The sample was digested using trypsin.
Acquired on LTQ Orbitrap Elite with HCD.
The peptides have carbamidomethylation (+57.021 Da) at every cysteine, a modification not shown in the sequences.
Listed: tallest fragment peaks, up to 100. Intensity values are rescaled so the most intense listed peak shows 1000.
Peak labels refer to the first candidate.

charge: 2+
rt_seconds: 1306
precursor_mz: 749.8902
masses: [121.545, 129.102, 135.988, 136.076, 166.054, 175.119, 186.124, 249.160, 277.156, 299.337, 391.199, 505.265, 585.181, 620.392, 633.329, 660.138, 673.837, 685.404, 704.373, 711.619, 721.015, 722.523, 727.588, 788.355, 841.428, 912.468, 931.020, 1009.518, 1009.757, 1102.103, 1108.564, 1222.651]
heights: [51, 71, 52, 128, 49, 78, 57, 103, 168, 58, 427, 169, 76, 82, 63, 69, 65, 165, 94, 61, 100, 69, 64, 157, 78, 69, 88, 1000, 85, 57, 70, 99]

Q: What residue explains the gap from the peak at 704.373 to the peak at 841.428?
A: Gap: 137.055 | Match: histidine (H) | Residue mass: 137.059

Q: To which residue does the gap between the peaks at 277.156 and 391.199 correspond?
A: The gap comes to 114.043. The residue that fits is asparagine (N), residue mass 114.043.

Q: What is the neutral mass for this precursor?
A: From (m/z − 1.00728) × 2 we get 1497.766 Da.

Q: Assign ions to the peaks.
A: 1009.52 y10 | 391.20 b3 | 505.27 y10++ | 277.16 b2 | 136.08 imm Y | 249.16 a2 | 704.37 y7 | 841.43 y8 | 175.12 y1 | 912.47 y9 | 633.33 y6

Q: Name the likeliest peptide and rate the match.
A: YLNVPAHATNGSVR (99%)

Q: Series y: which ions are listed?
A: y1, y6, y7, y8, y9 and y10.